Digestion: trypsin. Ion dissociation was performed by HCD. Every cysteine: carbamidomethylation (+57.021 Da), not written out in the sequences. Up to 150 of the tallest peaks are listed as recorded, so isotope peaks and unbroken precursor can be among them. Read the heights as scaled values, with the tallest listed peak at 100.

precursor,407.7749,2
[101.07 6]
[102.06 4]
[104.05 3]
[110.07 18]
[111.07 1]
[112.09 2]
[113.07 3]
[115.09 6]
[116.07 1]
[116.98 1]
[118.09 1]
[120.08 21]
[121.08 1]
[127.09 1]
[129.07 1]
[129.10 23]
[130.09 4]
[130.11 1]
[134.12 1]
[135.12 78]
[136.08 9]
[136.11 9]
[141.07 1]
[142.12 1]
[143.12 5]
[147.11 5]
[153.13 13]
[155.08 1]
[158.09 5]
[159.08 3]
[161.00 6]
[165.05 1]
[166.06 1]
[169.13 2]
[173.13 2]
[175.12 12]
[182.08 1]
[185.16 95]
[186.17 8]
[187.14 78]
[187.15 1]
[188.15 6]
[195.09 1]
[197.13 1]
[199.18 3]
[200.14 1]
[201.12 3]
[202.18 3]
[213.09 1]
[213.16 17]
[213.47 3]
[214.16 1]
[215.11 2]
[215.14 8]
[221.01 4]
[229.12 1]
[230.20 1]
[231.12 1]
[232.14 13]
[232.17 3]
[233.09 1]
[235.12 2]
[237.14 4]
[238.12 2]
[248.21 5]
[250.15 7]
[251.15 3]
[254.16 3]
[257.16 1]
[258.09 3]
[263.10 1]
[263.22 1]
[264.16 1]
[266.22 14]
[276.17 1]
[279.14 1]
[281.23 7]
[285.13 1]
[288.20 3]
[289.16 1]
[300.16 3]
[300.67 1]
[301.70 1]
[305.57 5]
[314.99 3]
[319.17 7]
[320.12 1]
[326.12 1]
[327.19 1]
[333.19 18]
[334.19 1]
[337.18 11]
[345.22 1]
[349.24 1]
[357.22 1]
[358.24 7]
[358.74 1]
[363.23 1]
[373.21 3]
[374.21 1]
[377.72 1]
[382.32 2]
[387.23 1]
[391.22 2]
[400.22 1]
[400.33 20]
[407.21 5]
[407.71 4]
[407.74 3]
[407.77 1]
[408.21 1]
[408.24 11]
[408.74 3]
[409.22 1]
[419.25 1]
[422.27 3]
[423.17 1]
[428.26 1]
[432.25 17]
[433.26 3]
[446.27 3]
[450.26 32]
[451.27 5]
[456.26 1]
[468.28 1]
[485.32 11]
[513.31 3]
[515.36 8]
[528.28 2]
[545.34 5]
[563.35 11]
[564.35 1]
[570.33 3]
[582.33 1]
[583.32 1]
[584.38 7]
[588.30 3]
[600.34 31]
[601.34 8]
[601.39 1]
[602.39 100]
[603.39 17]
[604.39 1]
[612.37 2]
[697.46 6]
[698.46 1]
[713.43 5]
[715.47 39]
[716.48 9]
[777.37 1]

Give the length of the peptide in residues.
Number of residues: 7.

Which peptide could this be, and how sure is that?
- VLSDK[+6.0201]LK[+6.0201]	very strong

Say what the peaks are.
153.13: y1+; 266.22: y2+; 400.33: y3+; 515.36: y4+; 602.39: y5+; 301.70: y5++; 715.47: y6+; 358.24: y6++; 213.16: b2+; 135.12: y1-H2O+; 136.11: y1-NH3+; 248.21: y2-H2O+; 382.32: y3-H2O+; 584.38: y5-H2O+; 697.46: y6-H2O+; 349.24: y6-H2O++; 185.16: a2+; 407.77: precursor++; 319.17: internal-SDK[+6.0201]-H2O; 337.18: internal-SDK[+6.0201]; 363.23: internal-DK[+6.0201]L; 450.26: internal-LSDK[+6.0201]; 186.17: a2+ isotope; 214.16: b2+ isotope; 358.74: y6++ isotope; 451.27: internal-LSDK[+6.0201] isotope; 603.39: y5+ isotope; 604.39: y5+ 2nd isotope; 698.46: y6-H2O+ isotope; 716.48: y6+ isotope

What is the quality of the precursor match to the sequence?
Theoretical m/z = 407.7754, thus error = -1.2 ppm.